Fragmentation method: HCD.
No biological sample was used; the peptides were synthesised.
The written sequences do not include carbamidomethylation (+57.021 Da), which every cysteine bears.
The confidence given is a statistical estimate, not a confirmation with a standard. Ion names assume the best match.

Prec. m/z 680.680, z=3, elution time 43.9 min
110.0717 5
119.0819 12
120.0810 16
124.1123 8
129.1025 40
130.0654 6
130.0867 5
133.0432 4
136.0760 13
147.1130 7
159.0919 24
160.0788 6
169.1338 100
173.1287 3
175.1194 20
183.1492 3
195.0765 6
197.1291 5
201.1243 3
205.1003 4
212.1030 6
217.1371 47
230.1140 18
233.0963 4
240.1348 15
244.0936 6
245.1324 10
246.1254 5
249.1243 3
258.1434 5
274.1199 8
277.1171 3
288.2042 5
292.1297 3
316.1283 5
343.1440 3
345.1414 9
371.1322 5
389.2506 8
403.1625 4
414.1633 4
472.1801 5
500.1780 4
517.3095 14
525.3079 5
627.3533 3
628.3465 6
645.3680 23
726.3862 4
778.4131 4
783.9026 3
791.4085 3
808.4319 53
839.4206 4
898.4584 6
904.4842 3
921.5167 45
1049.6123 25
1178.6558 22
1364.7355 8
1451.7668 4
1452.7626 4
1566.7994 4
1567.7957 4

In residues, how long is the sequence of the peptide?
The peptide has 16 residues.

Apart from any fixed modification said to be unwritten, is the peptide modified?
No, there is none to report.

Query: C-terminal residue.
Arginine (R).

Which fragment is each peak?
m/z 175.1194: y1+ +R
m/z 288.2042: y2+ +L
m/z 389.2506: y3+ +T
m/z 517.3095: y4+ +Q
m/z 645.3680: y5+ +Q
m/z 808.4319: y6+ +Y
m/z 921.5167: y7+ +L
m/z 1049.6123: y8+ +K
m/z 525.3079: y8++
m/z 1178.6558: y9+ +E
m/z 1364.7355: y10+ +W
m/z 1451.7668: y11+ +S
m/z 726.3862: y11++
m/z 1566.7994: y12+ +D
m/z 783.9026: y12++
m/z 898.4584: y14++ +TQ
m/z 245.1324: b2+ +LM
m/z 627.3533: y5-H2O+
m/z 628.3465: y5-NH3+
m/z 791.4085: y6-NH3+
m/z 904.4842: y7-NH3+
m/z 839.4206: y13-NH3++
m/z 217.1371: a2+
m/z 205.1003: internal MT-CO
m/z 212.1030: internal TQ-H2O
m/z 230.1140: internal TQ
m/z 233.0963: internal MT
m/z 240.1348: internal EK-H2O
m/z 244.0936: internal QD
m/z 246.1254: internal SW-CO
m/z 258.1434: internal EK
m/z 274.1199: internal SW
m/z 292.1297: internal YQ
m/z 316.1283: internal WE
m/z 345.1414: internal TQD
m/z 403.1625: internal SWE
m/z 136.0760: Imm-Y
m/z 159.0919: Imm-W
m/z 1452.7626: y11+ isotope
m/z 1567.7957: y12+ isotope

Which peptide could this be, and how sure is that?
LMTQDSWEKLYQQTLR
Conf.: 0.99
Other candidates: none in contention